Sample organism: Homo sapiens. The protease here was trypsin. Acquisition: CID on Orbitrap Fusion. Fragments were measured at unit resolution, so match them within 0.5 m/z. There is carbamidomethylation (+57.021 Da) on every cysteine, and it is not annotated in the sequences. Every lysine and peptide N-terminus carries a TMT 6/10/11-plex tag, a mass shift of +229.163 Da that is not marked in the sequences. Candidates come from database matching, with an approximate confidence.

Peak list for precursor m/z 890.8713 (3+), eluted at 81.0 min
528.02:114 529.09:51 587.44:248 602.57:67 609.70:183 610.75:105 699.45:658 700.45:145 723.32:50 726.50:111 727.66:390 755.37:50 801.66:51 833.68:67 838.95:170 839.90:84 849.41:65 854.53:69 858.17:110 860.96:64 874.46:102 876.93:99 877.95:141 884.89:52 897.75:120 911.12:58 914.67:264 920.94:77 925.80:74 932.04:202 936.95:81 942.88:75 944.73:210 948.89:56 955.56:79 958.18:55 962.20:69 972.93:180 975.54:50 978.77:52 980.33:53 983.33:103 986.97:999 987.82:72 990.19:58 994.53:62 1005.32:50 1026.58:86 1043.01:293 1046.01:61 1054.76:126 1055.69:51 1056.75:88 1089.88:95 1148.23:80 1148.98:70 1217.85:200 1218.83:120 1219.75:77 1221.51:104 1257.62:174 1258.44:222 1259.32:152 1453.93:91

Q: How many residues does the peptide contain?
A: 14 residues in total.

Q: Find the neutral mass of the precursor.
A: Subtract 1.00728 from the m/z and multiply the result by 3: 2669.592 Da.

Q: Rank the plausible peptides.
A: KPWLAYPHYKPPEK, probability 99%

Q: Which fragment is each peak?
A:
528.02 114 b(5)++
529.09 51 ?
587.44 248 b(1)
602.57 67 y(3)
609.70 183 b(6)++
610.75 105 ?
699.45 658 y(4)
700.45 145 y(4) isotope
723.32 50 ?
726.50 111 b(8)++
727.66 390 y(8)++
755.37 50 ?
801.66 51 ?
833.68 67 ?
838.95 170 ?
839.90 84 ?
849.41 65 ?
854.53 69 ?
858.17 110 ?
860.96 64 ?
874.46 102 ?
876.93 99 ?
877.95 141 ?
884.89 52 ?
897.75 120 ?
911.12 58 ?
914.67 264 ?
920.94 77 ?
925.80 74 ?
932.04 202 ?
936.95 81 ?
942.88 75 ?
944.73 210 ?
948.89 56 ?
955.56 79 ?
958.18 55 ?
962.20 69 ?
972.93 180 ?
975.54 50 ?
978.77 52 ?
980.33 53 ?
983.33 103 ?
986.97 999 b(10)++
987.82 72 ?
990.19 58 ?
994.53 62 ?
1005.32 50 ?
1026.58 86 ?
1043.01 293 y(13)++
1046.01 61 ?
1054.76 126 b(5)
1055.69 51 b(5) isotope
1056.75 88 y(5)
1089.88 95 ?
1148.23 80 b(13)++
1148.98 70 ?
1217.85 200 b(6)
1218.83 120 b(6) isotope
1219.75 77 ?
1221.51 104 ?
1257.62 174 ?
1258.44 222 ?
1259.32 152 ?
1453.93 91 y(8)

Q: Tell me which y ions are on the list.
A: y3, y4, y5, y8 and y13.

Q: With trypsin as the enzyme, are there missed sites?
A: No site was missed.

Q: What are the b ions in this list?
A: b1, b5, b6, b8, b10 and b13.